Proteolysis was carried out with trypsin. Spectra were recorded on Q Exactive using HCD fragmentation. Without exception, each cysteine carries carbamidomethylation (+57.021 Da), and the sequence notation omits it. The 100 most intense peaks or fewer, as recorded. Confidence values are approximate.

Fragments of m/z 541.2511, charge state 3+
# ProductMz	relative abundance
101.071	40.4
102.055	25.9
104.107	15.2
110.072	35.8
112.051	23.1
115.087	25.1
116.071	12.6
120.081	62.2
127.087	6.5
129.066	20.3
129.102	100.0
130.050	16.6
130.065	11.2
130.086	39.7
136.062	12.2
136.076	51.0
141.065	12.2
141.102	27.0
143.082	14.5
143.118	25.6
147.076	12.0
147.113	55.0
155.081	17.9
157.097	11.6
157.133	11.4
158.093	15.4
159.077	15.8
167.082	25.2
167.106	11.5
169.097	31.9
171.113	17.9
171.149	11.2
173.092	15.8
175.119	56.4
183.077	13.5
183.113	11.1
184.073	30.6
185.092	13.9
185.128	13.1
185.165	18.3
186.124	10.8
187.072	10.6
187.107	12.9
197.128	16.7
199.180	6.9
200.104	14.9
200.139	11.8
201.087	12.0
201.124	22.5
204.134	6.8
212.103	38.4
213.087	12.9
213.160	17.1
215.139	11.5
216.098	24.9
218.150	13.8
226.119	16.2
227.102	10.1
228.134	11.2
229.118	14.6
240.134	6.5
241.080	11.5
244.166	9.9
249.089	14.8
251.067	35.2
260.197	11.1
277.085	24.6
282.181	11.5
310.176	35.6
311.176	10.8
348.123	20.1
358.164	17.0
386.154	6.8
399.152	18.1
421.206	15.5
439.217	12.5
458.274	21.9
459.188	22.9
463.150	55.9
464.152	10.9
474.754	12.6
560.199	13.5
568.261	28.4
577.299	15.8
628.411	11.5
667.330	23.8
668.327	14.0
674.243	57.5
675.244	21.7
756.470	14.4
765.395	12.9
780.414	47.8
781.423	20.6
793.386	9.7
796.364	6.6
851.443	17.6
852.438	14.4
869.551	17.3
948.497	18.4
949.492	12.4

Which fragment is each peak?
147.113 y1
310.176 y2
439.217 y3
568.261 y4
667.330 y5
780.414 y6
851.443 y7
948.497 y8
474.754 y8 2+
277.085 b2
348.123 b3
463.150 b4
560.199 b5
674.243 b6
129.102 y1-H2O
130.086 y1-NH3
147.076 y2-NH3 2+
421.206 y3-H2O
213.087 b2-CH4SO
399.152 b4-CH4SO
249.089 a2
282.181 int(PAL)
102.055 imm(E)
136.076 imm(Y)
464.152 b4 isotope
675.244 b6 isotope
781.423 y6 isotope
949.492 y8 isotope

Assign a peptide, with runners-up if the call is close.
- M(ox)EADPNPALVEEYK, 99%